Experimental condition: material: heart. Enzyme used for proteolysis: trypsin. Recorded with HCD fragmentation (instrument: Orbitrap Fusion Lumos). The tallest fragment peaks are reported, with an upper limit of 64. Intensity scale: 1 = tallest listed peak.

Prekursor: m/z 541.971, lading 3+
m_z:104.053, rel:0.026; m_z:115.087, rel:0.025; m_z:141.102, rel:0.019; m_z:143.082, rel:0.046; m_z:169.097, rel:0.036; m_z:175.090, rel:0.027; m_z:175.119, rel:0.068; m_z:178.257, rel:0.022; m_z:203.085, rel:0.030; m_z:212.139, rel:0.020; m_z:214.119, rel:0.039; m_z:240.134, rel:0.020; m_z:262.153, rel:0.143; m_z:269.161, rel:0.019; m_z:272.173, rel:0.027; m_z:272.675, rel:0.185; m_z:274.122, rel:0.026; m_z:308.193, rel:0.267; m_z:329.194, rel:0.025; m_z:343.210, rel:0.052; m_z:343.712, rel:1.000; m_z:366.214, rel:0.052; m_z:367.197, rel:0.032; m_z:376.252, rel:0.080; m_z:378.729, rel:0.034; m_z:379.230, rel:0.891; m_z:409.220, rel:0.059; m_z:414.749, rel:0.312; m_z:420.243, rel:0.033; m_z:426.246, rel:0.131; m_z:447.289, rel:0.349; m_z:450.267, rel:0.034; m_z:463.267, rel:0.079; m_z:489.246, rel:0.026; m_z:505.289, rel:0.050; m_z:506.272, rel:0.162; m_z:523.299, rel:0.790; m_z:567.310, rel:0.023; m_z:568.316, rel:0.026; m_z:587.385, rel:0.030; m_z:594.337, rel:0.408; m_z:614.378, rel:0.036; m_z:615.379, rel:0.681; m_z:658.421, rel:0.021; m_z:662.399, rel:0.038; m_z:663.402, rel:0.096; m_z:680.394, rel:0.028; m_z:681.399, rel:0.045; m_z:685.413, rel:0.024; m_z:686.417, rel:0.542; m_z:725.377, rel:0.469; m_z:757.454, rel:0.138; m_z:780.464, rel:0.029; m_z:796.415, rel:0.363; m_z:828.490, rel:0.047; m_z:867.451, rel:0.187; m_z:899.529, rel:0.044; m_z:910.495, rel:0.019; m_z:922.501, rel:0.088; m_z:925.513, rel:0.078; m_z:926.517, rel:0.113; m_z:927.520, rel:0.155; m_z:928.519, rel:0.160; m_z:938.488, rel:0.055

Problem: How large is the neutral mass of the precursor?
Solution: Applying (m/z − 1.00728) × 3 yields 1622.891 Da.

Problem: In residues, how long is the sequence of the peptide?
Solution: The peptide is 15 residues long.

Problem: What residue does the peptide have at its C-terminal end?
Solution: Arginine (R)

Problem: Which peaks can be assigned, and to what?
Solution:
175.119 y1
272.173 y2
329.194 y3
426.246 y4
523.299 y5
262.153 y5^2
594.337 y6
725.377 y7
796.415 y8
867.451 y9
938.488 y10
376.252 b1
447.289 b2
615.379 b4
686.417 b5
757.454 b6
828.490 b7
899.529 b8
409.220 y4-NH3
506.272 y5-NH3
587.385 a4
658.421 a5
115.087 int AA-CO
141.102 int AP-CO
143.082 int AA
169.097 int AP
175.090 int AM-CO
203.085 int AM
214.119 int AAA
240.134 int APA
274.122 int AAM
104.053 imm M

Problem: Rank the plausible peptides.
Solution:
1. (+304.21)-AAPAAAAAMAPPGPR (99%)